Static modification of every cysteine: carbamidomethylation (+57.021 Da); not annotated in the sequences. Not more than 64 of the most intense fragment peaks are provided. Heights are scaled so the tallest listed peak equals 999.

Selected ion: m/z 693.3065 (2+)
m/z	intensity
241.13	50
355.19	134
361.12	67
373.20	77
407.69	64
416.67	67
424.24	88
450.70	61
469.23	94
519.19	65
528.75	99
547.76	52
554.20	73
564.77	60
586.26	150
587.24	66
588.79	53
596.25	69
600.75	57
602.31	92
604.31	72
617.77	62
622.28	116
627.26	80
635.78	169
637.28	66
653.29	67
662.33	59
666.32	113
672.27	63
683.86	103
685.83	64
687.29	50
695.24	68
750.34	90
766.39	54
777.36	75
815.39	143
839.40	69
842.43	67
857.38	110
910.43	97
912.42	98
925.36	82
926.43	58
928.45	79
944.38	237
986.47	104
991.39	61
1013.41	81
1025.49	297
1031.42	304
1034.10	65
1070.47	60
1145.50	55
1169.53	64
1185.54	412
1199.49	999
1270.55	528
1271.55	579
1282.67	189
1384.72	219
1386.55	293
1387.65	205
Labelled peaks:
  355.19 y4
  666.32 y7 +HSS
  928.45 y9 +YV
  1025.49 y10 +P
  1185.54 y11 +C
  361.12 b3 +AEC
  857.38 b7
  944.38 b8 +S
  1031.42 b9 +S
  1199.49 b11 +PA
  1270.55 b12 +A
  635.78 b12++
  910.43 y9-H2O
  1013.41 b9-H2O
  1271.55 b12 M+1
Candidate: AECPYVHSSPAAP, 99%
Modified residues: only the fixed ones
Chemical formula: C60H88N16O20S
Precursor mass error: -7.0 ppm
Cleavages seen: 9 of 12
From protein: Nab2-like CCCH zinc finger domain-containing protein (PDIGIT_LOCUS8593, A0A9W4XP13)
Position in protein: 362-374
Neutral mass: 1384.598 Da
Termini: one end was not made by the enzyme

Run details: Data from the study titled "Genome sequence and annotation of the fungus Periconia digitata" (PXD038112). organism=Periconia digitata. Conditions of this sample: strain: Y3 (CNCM I-4278); material: mycelium. Cleaved with trypsin. The experiment used timsTOF Pro as its mass spectrometer.